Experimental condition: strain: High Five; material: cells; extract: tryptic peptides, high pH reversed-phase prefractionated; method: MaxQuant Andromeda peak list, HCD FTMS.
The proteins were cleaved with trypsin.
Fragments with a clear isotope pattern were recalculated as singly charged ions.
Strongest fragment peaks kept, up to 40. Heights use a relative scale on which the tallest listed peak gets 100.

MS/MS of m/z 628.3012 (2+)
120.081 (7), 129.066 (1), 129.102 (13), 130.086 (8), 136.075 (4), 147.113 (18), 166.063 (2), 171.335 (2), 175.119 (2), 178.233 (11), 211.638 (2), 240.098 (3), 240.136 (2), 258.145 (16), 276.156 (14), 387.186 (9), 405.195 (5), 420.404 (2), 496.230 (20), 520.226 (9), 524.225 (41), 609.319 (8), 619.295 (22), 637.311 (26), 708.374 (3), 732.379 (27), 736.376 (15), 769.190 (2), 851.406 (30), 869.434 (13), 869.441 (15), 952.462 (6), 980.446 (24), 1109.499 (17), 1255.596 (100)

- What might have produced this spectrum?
  [Gln->pyro-Glu]-QQFHLVDEEK
Confidence: very strong, 99%

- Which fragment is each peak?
  120.081 [imm(F)] | 129.102 [y1-H2O] | 130.086 [y1-NH3] | 147.113 [y1] | 240.098 [b2] | 258.145 [y2-H2O] | 276.156 [y2] | 387.186 [y3-H2O] | 405.195 [y3] | 496.230 [a4] | 520.226 [y4] | 524.225 [b4] | 609.319 [a5] | 619.295 [y5] | 637.311 [b5] | 732.379 [y6] | 736.376 [b6] | 851.406 [b7] | 869.434 [y7] | 980.446 [b8] | 1109.499 [b9] | 1255.596 [parent]

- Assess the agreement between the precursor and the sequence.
  Taking 628.3013 as the calculated m/z, the error equals -0.2 ppm.

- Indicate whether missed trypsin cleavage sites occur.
  It has none.

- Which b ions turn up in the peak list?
  b2, b4, b5, b6, b7, b8 and b9.

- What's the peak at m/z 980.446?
  m/z 980.446 is labelled b8, which refers to the first 8 residues (QQFHLVDE), charge 1+.